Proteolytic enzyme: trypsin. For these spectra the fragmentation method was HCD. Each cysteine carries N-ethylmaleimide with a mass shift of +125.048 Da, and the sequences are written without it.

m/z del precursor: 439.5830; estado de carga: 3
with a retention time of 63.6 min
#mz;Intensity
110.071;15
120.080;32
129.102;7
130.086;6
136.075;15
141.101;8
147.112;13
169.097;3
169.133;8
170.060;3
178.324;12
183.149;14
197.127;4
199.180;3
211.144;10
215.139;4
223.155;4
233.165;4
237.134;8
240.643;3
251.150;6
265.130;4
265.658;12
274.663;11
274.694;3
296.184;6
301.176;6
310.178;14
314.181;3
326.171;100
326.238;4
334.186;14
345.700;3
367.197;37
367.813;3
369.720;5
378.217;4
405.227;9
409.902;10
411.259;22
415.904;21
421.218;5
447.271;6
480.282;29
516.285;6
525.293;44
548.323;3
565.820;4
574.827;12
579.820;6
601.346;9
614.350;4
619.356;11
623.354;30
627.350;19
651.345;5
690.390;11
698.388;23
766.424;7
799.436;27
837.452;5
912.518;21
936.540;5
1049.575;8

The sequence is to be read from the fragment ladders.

The precursor is at m/z 439.5830, its charge is 3+, and its neutral mass is 1315.727 Da.

y ions: C-terminus first, starting mass water plus a proton (19.018):
y1 147.112: +128.094 = K
y2 310.178: +163.066 = Y
y3 367.197: +57.019 = G
y4 480.282: +113.085 = L/I
y5 627.350: +147.068 = F
y6 698.388: +71.038 = A
y7 799.436: +101.048 = T
y8 912.518: +113.082 = L/I
y9 1049.575: +137.057 = H
Difference between MH+ and the last y ion: 267.16 = an unread stretch

b series, read from the N-terminus, starting from a proton (1.007):
b2 169.097: +168.090 = a gap that could be A + P
b4 405.227: +236.130 = a gap that could be H + V
b6 619.356: +214.129 = a gap that could be L/I + T
b7 690.390: +71.034 = A
b8 837.452: +147.062 = F

Between the cleavages of b 169.097 and y 1049.575, by the precursor mass: 99.07 = V

That gives [gap 168.090]VHLTAFLGYK; these steps do not settle the rest. Leu and Ile weigh the same, so both are written L.

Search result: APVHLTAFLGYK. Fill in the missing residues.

168.090 Da is AP, whose residues add up to 168.090.
The whole peptide comes to 1315.729 Da, against 1315.727 measured.

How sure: firm, 99%
Peak labels: 110.071 imm H; 120.080 imm F; 129.102 y_1-H2O; 130.086 y_1-NH3; 136.075 imm Y; 141.101 a_2; 147.112 y_1; 169.097 b_2; 169.133 int(PV-CO); 197.127 int(PV); 215.139 int(LT); 223.155 int(HL-CO); 237.134 int(VH); 240.643 y_4^2; 251.150 int(HL); 301.176 b_6-H2O^2; 310.178 y_2; 314.181 y_5^2; 334.186 int(PVH); 345.700 b_7^2; 367.197 y_3; 405.227 b_4; 415.904 y_11^3; 447.271 int(PVHL); 480.282 y_4; 516.285 y_9-H2O^2; 525.293 y_9^2; 548.323 int(PVHLT); 565.820 y_10-H2O^2; 574.827 y_10^2; 601.346 b_6-H2O; 614.350 y_11-H2O^2; 619.356 b_6; 623.354 y_11^2; 627.350 y_5; 690.390 b_7; 698.388 y_6; 799.436 y_7; 837.452 b_8; 912.518 y_8; 1049.575 y_9